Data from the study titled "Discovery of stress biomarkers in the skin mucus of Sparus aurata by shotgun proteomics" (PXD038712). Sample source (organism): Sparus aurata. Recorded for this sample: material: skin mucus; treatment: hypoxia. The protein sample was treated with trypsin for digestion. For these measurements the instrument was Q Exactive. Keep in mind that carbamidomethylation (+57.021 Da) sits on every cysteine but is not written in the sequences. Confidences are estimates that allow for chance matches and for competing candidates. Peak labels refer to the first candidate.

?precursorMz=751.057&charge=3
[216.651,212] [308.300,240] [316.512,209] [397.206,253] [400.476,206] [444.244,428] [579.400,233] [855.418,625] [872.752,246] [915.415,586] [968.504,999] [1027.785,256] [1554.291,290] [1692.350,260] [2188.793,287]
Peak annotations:
968.504,b8
855.418,b7
915.415,y9
444.244,y4
ID: MRYVAAYLLAALGGNENPEAK
ID confidence: 60%